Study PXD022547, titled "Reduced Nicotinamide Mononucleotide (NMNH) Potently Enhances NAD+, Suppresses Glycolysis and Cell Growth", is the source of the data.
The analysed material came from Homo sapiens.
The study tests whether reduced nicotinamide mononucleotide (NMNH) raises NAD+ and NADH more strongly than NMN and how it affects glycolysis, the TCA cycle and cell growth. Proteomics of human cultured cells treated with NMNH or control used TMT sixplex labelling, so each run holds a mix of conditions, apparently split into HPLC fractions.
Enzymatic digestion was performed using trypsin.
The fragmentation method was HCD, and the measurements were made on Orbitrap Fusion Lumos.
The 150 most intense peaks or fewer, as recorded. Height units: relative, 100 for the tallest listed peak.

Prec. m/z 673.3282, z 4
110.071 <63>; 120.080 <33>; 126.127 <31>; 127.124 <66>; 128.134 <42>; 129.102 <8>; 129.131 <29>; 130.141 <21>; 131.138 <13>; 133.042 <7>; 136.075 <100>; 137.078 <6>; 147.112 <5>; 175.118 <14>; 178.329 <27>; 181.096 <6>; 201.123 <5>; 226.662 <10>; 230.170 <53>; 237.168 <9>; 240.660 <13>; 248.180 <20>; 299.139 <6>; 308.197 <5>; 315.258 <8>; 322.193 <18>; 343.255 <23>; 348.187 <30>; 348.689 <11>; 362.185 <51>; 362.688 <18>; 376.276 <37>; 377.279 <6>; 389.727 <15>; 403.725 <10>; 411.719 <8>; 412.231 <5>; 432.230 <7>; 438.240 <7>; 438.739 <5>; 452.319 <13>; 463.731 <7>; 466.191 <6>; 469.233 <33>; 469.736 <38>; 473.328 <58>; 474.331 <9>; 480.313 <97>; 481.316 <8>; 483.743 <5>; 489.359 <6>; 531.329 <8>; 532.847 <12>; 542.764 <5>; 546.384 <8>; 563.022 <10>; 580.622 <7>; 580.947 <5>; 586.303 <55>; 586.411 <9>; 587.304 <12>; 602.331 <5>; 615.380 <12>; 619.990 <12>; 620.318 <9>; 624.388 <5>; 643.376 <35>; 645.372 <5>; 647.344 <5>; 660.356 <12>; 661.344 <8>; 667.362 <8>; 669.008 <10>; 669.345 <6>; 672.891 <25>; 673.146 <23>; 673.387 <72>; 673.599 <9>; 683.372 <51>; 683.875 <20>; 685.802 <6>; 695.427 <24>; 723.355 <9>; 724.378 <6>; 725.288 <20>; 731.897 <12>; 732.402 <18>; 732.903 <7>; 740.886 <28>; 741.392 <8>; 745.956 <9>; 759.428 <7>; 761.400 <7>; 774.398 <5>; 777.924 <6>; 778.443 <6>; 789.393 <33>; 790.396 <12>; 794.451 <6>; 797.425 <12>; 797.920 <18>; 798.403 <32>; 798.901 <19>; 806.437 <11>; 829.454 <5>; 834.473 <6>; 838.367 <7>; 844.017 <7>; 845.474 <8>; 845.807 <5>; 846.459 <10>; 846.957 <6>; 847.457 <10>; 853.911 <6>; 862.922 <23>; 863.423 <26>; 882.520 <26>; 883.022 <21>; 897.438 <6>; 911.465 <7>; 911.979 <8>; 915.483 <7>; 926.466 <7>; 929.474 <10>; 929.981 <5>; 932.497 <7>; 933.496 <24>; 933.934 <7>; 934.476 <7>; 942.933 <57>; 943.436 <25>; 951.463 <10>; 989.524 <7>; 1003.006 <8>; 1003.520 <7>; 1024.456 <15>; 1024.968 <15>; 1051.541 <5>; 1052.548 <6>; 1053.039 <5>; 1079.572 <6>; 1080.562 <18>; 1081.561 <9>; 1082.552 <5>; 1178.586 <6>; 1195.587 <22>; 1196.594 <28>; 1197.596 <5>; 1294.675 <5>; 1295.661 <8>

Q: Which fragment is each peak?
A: 175.118 (y1 +R); 466.191 (y3 +MC[+57.0215]); 725.288 (y5 +C[+57.0215]V); 838.367 (y6 +L); 951.463 (y7 +L); 683.372 (y9^2+ +GK[+229.1629]); 740.886 (y10^2+ +D); 798.403 (y11^2+ +D); 862.922 (y12^2+ +E); 942.933 (y13^2+ +C[+57.0215]); 1024.456 (y14^2+ +Y); 343.255 (b1 +[+229.1629]-L); 480.313 (b2 +H); 240.660 (b2^2+); 643.376 (b3 +Y); 322.193 (b3^2+); 806.437 (b4 +Y); 403.725 (b4^2+); 483.743 (b5^2+ +C[+57.0215]); 580.622 (b10^3+); 1178.586 (b15^2+); 789.393 (y11-18^2+); 853.911 (y12-18^2+); 933.934 (y13-18^2+); 315.258 (a1); 452.319 (a2); 615.380 (a3); 778.443 (a4); 897.438 (precursor^3+); 110.071 (imm. H); 133.042 (imm. C(cam)); 136.075 (imm. Y); 230.170 (cleaved tag); 126.127 (tag reporter); 127.124 (tag reporter); 128.134 (tag reporter); 129.131 (tag reporter); 130.141 (tag reporter); 131.138 (tag reporter); 137.078 (imm. Y isotope); 481.316 (b2 isotope); 683.875 (y9^2+ isotope); 741.392 (y10^2+ isotope); 798.901 (y11^2+ isotope); 863.423 (y12^2+ isotope); 943.436 (y13^2+ isotope)

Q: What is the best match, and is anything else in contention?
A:
- [+229.1629]-LHYYC[+57.0215]EDDGK[+229.1629]LLC[+57.0215]VMC[+57.0215]R 0.99

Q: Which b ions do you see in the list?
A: b1, b2, b3, b4, b5, b10 and b15.

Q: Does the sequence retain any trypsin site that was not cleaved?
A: The enzyme failed to cut after K10, giving a count of 1.

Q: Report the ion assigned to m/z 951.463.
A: Peak at m/z 951.463, assigned y7: the last 7 residues (LLCVMCR), charge 1+.